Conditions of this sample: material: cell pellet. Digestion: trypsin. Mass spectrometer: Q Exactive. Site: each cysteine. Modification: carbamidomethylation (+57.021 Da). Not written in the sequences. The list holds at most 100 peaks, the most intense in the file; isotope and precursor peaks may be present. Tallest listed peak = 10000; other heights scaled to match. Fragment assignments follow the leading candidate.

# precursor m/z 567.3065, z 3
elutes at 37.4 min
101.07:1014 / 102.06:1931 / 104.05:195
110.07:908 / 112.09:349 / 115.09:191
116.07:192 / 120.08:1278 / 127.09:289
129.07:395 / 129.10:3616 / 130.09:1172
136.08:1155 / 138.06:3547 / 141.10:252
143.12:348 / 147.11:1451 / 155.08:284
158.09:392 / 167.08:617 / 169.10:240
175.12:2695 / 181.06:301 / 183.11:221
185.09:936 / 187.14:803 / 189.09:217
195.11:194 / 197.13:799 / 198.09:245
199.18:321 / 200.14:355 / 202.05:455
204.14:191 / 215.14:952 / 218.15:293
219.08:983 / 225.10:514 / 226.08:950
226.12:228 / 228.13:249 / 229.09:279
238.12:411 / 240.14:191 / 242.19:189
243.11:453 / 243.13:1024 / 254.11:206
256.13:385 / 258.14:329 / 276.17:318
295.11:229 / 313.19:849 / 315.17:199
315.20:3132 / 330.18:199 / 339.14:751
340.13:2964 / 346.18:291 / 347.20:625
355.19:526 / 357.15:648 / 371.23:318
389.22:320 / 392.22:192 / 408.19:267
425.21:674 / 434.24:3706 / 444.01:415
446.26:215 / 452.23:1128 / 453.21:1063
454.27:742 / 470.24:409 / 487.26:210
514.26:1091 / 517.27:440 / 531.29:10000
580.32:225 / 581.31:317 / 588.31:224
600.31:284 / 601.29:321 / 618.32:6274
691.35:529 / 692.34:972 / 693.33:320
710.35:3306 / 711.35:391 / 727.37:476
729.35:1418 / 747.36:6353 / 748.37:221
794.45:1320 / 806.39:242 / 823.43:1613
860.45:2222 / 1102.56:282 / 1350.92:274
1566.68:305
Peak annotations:
m/z 101.07: a1
m/z 102.06: imm. E
m/z 112.09: imm. R-NH3
m/z 158.09: y1-NH3
m/z 167.08: int SP-H2O
m/z 175.12: y1
m/z 185.09: int SP
m/z 200.14: int NL-CO
m/z 215.14: int EI-CO
m/z 225.10: b2-H2O
m/z 226.08: b2-NH3
m/z 228.13: int NL
m/z 229.09: int NN
m/z 238.12: int PSA-H2O
m/z 240.14: int KE-H2O
m/z 242.19: int LK
m/z 243.11: b2
m/z 243.13: int EI
m/z 256.13: int PSA
m/z 258.14: int KE
m/z 276.17: y2
m/z 330.18: y3-NH3
m/z 339.14: b3-H2O
m/z 340.13: b3-NH3
m/z 347.20: y3
m/z 355.19: b6-H2O++
m/z 357.15: b3
m/z 371.23: int LKE
m/z 434.24: y4
m/z 452.23: b4-H2O
m/z 453.21: b4-NH3
m/z 470.24: b4
m/z 514.26: y5-NH3
m/z 531.29: y5
m/z 580.32: b5-H2O
m/z 581.31: b5-NH3
m/z 600.31: y6-H2O
m/z 601.29: y6-NH3
m/z 618.32: y6
m/z 710.35: b6-NH3
m/z 711.35: b6-NH3 isotope
m/z 727.37: b6
m/z 729.35: y7-H2O
m/z 747.36: y7
m/z 748.37: y7 isotope
m/z 823.43: b7-NH3
m/z 860.45: y8
Top candidate: QNNLKEIIESPSATR
Est. probability: 99%
PTMs: none | Chemical formula: C71H122N22O26 | Calculated mass: 1698.8901 Da | Error: +4.5 ppm | Protein: Diadenylate cyclase (dacA, A0AA87NPT6) | Location: 135-149